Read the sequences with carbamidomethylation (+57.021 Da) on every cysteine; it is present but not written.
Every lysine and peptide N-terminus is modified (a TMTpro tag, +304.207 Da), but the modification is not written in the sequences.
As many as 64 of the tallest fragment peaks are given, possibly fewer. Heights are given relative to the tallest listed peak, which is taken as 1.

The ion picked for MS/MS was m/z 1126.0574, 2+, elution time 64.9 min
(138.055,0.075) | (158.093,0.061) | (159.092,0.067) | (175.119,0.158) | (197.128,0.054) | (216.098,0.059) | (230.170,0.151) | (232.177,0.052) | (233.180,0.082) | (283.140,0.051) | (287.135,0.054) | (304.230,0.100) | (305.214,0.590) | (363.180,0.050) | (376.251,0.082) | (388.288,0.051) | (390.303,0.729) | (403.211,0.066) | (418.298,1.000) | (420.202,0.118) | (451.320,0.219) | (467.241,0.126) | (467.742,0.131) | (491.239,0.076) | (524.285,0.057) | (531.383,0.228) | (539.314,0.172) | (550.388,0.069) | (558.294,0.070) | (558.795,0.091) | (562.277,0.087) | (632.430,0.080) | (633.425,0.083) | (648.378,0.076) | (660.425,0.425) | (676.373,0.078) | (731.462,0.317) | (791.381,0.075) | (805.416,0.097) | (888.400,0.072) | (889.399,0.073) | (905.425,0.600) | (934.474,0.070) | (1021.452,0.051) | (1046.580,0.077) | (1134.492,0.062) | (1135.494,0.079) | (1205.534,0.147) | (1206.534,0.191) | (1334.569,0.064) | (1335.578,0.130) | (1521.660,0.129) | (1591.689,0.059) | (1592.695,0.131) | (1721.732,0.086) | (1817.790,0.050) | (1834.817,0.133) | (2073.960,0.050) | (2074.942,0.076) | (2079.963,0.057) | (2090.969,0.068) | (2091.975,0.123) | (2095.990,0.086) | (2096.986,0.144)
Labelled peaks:
175.119: y1 +R
363.180: y3 +GM
420.202: y4 +G
491.239: y5 +A
562.277: y6 +A
791.381: y8 +TQ
905.425: y9 +N
1134.492: y11 +ND
1205.534: y12 +A
1334.569: y13 +E
1591.689: y15 +AW
418.298: b1 +I
531.383: b2 +L
660.425: b3 +E
731.462: b4 +A
1046.580: b6 +WE
158.093: y1-NH3
888.400: y9-NH3
390.303: a1
632.430: a3
216.098: int NT
159.092: immonium W
305.214: tag ion
889.399: y9-NH3 13C
1135.494: y11 13C
1206.534: y12 13C
Peptide: ILEAWEANDNTQAAGGMR
Confidence in the match: very high
Mods: only the fixed ones
Formula: C89[13C]7H152N26[15N]2O32S
Calculated mass: 2250.1024 Da
Error: -0.9 ppm
Bond coverage: 14 of 17
Protein: Protein phosphatase 6, regulatory subunit 2 (Ppp6r2, A0A0G2JV49)
Taxon: Rattus norvegicus
Order not shown by the fragments: N8-D9, T11-Q12, G16-M17

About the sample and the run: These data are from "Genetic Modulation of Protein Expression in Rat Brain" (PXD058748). Organism: Rattus norvegicus. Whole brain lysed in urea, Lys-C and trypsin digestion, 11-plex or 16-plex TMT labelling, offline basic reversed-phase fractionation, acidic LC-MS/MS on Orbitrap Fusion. Sample details: material: whole brain. Digestion enzyme: trypsin. Fragmentation was carried out by HCD, with Orbitrap Fusion as the instrument.